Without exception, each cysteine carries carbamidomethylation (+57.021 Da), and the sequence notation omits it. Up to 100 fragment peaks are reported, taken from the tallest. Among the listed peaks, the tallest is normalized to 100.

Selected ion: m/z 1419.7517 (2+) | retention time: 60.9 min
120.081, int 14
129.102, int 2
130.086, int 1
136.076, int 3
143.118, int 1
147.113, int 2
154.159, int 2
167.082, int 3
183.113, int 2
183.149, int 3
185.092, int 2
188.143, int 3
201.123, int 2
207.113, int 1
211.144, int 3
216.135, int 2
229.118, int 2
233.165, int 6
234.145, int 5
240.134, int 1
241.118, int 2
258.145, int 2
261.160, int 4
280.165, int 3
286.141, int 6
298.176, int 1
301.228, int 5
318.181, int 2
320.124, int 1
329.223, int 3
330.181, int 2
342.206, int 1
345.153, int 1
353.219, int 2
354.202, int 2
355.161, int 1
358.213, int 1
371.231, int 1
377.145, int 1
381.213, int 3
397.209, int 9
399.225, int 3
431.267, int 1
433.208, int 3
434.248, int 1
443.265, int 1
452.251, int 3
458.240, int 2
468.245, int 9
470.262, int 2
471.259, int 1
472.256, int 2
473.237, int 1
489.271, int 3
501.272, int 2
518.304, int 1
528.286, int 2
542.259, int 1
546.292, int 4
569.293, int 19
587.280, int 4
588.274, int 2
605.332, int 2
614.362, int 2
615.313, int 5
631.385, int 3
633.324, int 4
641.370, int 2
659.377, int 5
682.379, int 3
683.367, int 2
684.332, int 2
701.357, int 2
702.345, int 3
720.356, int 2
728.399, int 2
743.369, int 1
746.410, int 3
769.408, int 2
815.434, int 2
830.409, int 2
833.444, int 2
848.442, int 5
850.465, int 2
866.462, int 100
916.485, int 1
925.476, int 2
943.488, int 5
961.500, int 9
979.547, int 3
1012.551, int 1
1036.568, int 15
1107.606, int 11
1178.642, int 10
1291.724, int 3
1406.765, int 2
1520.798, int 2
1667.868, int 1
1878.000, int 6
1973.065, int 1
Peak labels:
- 120.081: imm F
- 129.102: y1-H2O
- 130.086: y1-NH3
- 136.076: imm Y
- 147.113: y1
- 167.082: int(PS-H2O)
- 183.113: int(LS-H2O)
- 183.149: int(PL-CO)
- 185.092: int(PS)
- 201.123: int(LS)
- 211.144: int(PL)
- 216.135: y2-H2O
- 229.118: int(LD)
- 233.165: a2
- 234.145: y2
- 240.134: int(GLS-H2O)
- 258.145: int(GLS)
- 261.160: b2
- 280.165: int(IPS-H2O)
- 286.141: int(LDG)
- 298.176: int(IPS)
- 358.213: int(PLF)
- 377.145: int(FND)
- 397.209: y3
- 399.225: int(LLDG)
- 468.245: y4
- 470.262: int(PSITA)
- 471.259: b4-H2O
- 472.256: int(PLFN)
- 489.271: b4
- 528.286: b5-H2O
- 546.292: b5
- 569.293: y5
- 587.280: int(PLFND)
- 631.385: a6
- 633.324: int(PSITAY)
- 641.370: b6-H2O
- 659.377: b6
- 682.379: y6
- 728.399: b7-H2O
- 746.410: b7
- 769.408: y7
- 815.434: b8-H2O
- 833.444: b8
- 866.462: y8
- 943.488: b9-H2O
- 961.500: b9
- 979.547: y9
- 1036.568: y10
- 1107.606: y11
- 1178.642: y12
- 1291.724: y13
- 1406.765: y14
- 1520.798: y15
- 1667.868: y16
- 1878.000: y18
Peptide call: FLLDGLSSQPLFNDIAAGIPSITAYSK
Estimated probability: 99%
Lower-ranked matches: -
Monoisotopic mass: 2837.4851 Da
Precursor error: +1.3 ppm
Matched intensity: 78%
Bond coverage: 23 of 26
From protein: AP-1 complex subunit gamma-1 (AP1G1, O43747)
Protein's organism: Homo sapiens

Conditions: The sample originates from Homo sapiens. Fragmentation technique: HCD.